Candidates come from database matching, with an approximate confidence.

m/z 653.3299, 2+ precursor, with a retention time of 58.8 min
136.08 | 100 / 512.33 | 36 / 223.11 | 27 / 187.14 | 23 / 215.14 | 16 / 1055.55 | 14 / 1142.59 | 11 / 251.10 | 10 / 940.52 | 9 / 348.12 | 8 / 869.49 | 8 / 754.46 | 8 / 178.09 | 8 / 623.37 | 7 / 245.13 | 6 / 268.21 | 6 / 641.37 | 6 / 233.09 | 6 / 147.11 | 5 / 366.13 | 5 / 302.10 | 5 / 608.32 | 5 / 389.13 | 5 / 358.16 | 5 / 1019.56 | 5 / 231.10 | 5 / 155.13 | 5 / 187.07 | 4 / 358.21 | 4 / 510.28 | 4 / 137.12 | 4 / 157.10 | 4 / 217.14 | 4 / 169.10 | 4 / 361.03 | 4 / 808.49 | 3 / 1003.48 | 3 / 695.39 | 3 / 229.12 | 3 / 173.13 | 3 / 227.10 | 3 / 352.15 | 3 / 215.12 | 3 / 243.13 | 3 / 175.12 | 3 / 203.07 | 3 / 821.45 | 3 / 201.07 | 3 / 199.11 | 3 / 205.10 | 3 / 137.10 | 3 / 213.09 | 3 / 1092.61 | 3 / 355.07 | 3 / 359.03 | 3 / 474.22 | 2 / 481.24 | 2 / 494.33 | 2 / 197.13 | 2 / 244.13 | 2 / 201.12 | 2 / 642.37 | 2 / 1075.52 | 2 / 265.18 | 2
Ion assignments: 155.13 -> y1 +K(+8.01), 268.21 -> y2 +L, 512.33 -> y4 +PF, 641.37 -> y5 +E, 754.46 -> y6 +I, 869.49 -> y7 +D, 940.52 -> y8 +A, 1055.55 -> y9 +D, 1142.59 -> y10 +S, 251.10 -> b2 +YS, 366.13 -> b3 +D, 137.12 -> y1-H2O, 494.33 -> y4-H2O, 623.37 -> y5-H2O, 233.09 -> b2-H2O, 348.12 -> b3-H2O, 223.11 -> a2, 187.07 -> internal-DA, 199.11 -> internal-EP-CO, 201.12 -> internal-DI-CO, 203.07 -> internal-SD, 215.14 -> internal-IE-CO, 217.14 -> internal-PF-CO, 227.10 -> internal-EP, 229.12 -> internal-DI, 243.13 -> internal-IE, 245.13 -> internal-PF, 302.10 -> internal-DAD, 358.16 -> internal-DIE, 358.21 -> internal-PFL, 389.13 -> internal-SDAD, 136.08 -> immonium Y
Proposed peptides: {"YSDADIEPFLK(+8.01)": "almost certain"}
Mods: a heavy SILAC label on K11
Elemental formula: C54[13C]6H88N10[15N]2O20
Theoretical neutral mass: 1304.6380 Da
Precursor mass error: +5.6 ppm
Cleavages seen: 9 of 10
Protein: Cytoskeleton-associated protein 5 (CKAP5, Q14008)
Location: 1860-1870
Taxon: Homo sapiens
Neutral mass: 1304.645 Da

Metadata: The sample derives from Homo sapiens. Conditions of this sample: strain: HAP1; material: cells; dose: 5 µM; time: 4 hours; extract: diGly (ubiquitin remnant) peptide enrichment. The proteins underwent trypsin digestion. The mass spectrometer used was Q Exactive Plus, with HCD as the fragmentation method.